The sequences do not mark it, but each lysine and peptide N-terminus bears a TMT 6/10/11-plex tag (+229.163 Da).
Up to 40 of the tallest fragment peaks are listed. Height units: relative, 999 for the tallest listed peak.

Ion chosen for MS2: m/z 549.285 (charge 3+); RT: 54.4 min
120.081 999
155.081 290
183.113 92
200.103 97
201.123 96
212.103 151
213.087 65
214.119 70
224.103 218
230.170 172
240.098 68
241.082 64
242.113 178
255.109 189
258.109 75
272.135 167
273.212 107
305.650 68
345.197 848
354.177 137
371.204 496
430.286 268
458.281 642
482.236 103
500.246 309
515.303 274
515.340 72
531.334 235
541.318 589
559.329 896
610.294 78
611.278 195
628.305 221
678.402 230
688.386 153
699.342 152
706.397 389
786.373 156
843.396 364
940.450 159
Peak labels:
immonium F: 120.081
internal-PG: 155.081
internal-AQ: 200.103
whole tag: 230.170
internal-QE-H2O: 240.098
y(4)-NH3(2+): 242.113
y(2)-NH3: 255.109
internal-QE: 258.109
y(2): 272.135
y(5)-H2O(2+): 305.650
b(1): 345.197
y(3)-NH3: 354.177
y(3): 371.204
a(2): 430.286
b(2): 458.281
y(4)-H2O: 482.236
y(4): 500.246
a(3): 531.334
b(3)-H2O: 541.318
b(3): 559.329
y(5)-H2O: 610.294
y(5)-NH3: 611.278
y(5): 628.305
a(4): 678.402
b(4)-H2O: 688.386
y(6): 699.342
b(4): 706.397
y(7): 786.373
y(8): 843.396
y(9): 940.450
Peptide: DLTFPGSAQEVD[Dehydrated]R - 85%
Matched intensity: 88%
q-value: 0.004
Observed mass: 1644.833 Da

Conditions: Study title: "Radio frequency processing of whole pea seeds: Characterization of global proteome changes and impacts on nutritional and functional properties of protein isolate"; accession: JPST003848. Sample species: Lathyrus oleraceus subsp. oleraceus. Conditions of this sample: material: seed protein isolate. The digest was prepared with trypsin. For these measurements the instrument was Q Exactive and fragmentation was done by HCD.